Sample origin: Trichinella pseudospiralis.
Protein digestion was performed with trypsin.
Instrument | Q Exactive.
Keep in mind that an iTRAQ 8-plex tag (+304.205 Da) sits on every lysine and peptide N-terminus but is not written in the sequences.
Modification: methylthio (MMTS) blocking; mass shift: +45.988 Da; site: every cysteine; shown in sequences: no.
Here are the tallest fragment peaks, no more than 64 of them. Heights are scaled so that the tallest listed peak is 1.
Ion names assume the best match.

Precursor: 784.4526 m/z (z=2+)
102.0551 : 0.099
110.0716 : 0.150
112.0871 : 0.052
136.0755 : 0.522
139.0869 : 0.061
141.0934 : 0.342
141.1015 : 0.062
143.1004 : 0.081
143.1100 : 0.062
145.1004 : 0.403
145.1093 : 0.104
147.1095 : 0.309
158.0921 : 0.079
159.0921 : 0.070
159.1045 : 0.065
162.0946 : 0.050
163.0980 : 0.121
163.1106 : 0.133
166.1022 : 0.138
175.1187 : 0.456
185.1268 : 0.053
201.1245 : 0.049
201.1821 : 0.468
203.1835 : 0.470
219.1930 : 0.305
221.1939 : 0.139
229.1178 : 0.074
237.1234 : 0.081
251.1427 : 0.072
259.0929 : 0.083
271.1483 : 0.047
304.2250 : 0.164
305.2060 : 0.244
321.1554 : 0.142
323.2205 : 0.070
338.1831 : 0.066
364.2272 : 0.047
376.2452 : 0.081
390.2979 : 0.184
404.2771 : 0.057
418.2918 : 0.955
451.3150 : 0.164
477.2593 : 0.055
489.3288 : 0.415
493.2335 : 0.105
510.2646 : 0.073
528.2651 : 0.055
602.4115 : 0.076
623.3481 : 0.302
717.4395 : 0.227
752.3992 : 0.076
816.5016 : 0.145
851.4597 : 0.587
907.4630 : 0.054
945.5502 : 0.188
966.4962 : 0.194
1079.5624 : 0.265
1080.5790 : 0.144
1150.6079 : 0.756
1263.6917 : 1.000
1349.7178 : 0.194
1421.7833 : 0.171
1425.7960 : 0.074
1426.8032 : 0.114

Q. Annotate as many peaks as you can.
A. 175.12 [y1 +R], 338.18 [y2 +Y], 510.26 [y4 +AT], 623.35 [y5 +I], 752.40 [y6 +E], 851.46 [y7 +V], 966.50 [y8 +D], 1079.56 [y9 +L], 1150.61 [y10 +A], 418.29 [b1 +L], 489.33 [b2 +A], 602.41 [b3 +L], 717.44 [b4 +D], 816.50 [b5 +V], 945.55 [b6 +E], 158.09 [y1-NH3], 321.16 [y2-NH3], 493.23 [y4-NH3], 390.30 [a1], 185.13 [internal-AL], 201.12 [internal-LD-CO], 229.12 [internal-LD], 102.06 [E immonium], 112.09 [R-NH3 immonium], 136.08 [Y immonium]

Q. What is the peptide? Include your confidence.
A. LALDVEIATYR (near certain)